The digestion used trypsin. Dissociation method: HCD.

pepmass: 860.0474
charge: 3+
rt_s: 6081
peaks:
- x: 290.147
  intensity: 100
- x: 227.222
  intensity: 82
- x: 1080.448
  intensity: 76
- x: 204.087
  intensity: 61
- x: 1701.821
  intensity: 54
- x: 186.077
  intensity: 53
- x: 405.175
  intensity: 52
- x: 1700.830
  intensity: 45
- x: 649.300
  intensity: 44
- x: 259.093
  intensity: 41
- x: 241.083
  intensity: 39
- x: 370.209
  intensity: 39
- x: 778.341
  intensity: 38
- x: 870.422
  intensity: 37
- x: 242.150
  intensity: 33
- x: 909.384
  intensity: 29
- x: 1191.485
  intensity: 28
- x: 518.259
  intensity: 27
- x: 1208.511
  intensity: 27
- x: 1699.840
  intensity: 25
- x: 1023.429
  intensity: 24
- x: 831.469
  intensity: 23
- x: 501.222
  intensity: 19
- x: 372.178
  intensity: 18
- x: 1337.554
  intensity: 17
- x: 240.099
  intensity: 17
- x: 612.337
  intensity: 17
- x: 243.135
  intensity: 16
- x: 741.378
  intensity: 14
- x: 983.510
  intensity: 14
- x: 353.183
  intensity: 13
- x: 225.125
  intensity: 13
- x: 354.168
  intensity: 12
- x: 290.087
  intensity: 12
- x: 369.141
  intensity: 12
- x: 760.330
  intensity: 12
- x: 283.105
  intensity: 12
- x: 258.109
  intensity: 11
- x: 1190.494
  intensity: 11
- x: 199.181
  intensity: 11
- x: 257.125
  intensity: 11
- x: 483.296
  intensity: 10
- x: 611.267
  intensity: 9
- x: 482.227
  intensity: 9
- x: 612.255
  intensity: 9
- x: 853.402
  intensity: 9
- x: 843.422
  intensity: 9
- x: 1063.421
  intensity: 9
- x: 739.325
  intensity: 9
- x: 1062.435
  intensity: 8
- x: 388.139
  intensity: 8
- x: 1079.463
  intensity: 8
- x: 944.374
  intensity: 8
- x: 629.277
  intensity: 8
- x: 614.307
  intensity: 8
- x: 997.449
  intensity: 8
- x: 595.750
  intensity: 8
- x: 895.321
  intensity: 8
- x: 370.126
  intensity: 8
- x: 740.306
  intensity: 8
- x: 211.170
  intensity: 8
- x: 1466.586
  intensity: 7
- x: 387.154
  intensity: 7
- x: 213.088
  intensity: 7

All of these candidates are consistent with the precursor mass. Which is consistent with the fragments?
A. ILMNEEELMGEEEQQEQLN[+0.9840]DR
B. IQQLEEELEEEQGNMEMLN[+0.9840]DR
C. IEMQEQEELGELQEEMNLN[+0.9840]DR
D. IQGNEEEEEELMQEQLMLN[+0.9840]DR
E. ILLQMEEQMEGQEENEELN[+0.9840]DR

IQQLEEELEEEQGNMEMLN[+0.9840]DR (B). b and y ions that find a matching peak: 3 for A, 18 for B, 4 for C, 5 for D and 3 for E.

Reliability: confident
Identified fragments: 290.147 is y(2) | 405.175 is y(3) | 518.259 is y(4) | 649.300 is y(5) | 778.341 is y(6) | 909.384 is y(7) | 1023.429 is y(8) | 1080.448 is y(9) | 1208.511 is y(10) | 1337.554 is y(11) | 1466.586 is y(12) | 242.150 is b(2) | 370.209 is b(3) | 483.296 is b(4) | 612.337 is b(5) | 741.378 is b(6) | 870.422 is b(7) | 983.510 is b(8) | 760.330 is y(6)-H2O | 1062.435 is y(9)-H2O | 1063.421 is y(9)-NH3 | 1190.494 is y(10)-H2O | 1191.485 is y(10)-NH3 | 595.750 is y(10)-H2O^2 | 225.125 is b(2)-NH3 | 353.183 is b(3)-NH3 | 853.402 is b(7)-NH3 | 240.099 is internal EQ-H2O | 241.083 is internal EE-H2O | 243.135 is internal LE | 257.125 is internal QQ | 258.109 is internal EQ | 259.093 is internal EE | 354.168 is internal LEE-H2O | 369.141 is internal EEQ-H2O | 370.126 is internal EEE-H2O | 372.178 is internal LEE | 387.154 is internal EEQ | 388.139 is internal EEE | 501.222 is internal LEEE